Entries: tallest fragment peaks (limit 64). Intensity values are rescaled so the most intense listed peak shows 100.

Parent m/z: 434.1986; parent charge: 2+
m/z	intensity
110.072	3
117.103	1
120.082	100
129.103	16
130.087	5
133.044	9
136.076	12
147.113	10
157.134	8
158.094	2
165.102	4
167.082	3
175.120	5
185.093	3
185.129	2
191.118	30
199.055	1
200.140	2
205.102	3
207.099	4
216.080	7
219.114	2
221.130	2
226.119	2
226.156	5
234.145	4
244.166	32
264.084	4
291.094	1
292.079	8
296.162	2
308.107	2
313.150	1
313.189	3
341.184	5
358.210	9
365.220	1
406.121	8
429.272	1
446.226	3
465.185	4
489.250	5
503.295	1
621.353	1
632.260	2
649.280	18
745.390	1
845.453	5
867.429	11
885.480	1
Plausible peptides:
  AFC(cam)MNPK | 99%
Calculated monoisotopic mass: 866.3779 Da; Matched intensity: 71%; Backbone bonds with an ion: 5 of 6; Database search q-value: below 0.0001; Source protein: ABC transporter, ATP-binding protein (FUT82_04210, A0A0B7GYK8); Location: 440-446; Measured neutral mass: 866.383 Da; Order not fixed by the main ion series: A1-F2
What each peak is: 120.082 -> imm F | 129.103 -> y1-18 | 130.087 -> y1-17 | 133.044 -> imm C(cam) | 147.113 -> y1 | 191.118 -> a2 | 219.114 -> b2 | 226.156 -> y2-18 | 244.166 -> y2 | 264.084 -> int. C(cam)M-28 | 292.079 -> int. C(cam)M | 308.107 -> int. FC(cam) | 341.184 -> y3-17 | 358.210 -> y3 | 406.121 -> int. C(cam)MN | 489.250 -> y4 | 632.260 -> y5-17 | 649.280 -> y5

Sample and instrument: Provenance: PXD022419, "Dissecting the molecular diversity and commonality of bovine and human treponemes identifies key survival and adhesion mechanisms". Experimental condition: material: cell pellet. The proteins were cleaved with trypsin. Spectrometer: Q Exactive.